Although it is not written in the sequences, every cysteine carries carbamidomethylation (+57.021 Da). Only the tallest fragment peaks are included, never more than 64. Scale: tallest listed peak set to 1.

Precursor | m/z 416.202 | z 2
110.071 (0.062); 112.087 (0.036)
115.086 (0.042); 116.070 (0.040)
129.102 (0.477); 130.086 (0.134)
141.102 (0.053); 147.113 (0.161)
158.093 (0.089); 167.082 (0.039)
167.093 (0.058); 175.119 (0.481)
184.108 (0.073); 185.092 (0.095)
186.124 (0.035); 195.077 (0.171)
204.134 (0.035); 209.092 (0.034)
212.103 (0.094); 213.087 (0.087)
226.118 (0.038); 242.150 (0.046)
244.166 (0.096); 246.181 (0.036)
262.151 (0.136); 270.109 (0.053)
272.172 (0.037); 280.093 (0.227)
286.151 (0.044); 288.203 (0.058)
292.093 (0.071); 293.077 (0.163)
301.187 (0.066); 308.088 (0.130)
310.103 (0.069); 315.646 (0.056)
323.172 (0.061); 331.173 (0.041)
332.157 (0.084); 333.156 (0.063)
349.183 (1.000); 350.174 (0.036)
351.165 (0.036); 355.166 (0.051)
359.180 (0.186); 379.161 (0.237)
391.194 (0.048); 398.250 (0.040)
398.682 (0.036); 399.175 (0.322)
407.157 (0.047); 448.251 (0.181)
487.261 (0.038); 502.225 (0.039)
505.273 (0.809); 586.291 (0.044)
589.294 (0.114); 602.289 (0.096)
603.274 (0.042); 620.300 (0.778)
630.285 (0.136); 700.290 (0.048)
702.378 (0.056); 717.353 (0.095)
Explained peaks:
y1 +R: 175.119
y2 +S: 262.151
y3 +S: 349.183
y4 +V: 448.251
y5 +G: 505.273
y6 +N[Deamidated]: 620.300
y7 +P: 717.353
y7^2+: 359.180
b2 +NP: 212.103
y1-NH3: 158.093
y3-H2O: 331.173
y3-NH3: 332.157
y5-H2O: 487.261
y6-H2O: 602.289
y6-NH3: 603.274
y7-H2O^2+: 350.174
b2-NH3: 195.077
b3-NH3: 310.103
a2: 184.108
internal-PN[Deamidated]-CO: 185.092
internal-PN[Deamidated]: 213.087
internal-PN[Deamidated]G: 270.109
immonium R-NH3: 112.087
Call: NPN[Deamidated]GVSSR
Reliability: very high
Modified residues: deamidation on N3 | Elemental formula: C32H54N12O14 | Calculated mass: 830.3882 Da | Matched intensity: 57% | Protein: Reticulon-3 (RTN3, O95197) | Taxon: Homo sapiens | Measured neutral mass: 830.389 Da

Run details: Species: Homo sapiens. The sample: clinical group: histologically normal; time: adult; material: frontal cortex; extract: SDS-PAGE gel protein fractionation; method: gel fractionation, LTQ Orbitrap Elite; fraction: 06. Digest: trypsin. Precursors were fragmented using HCD.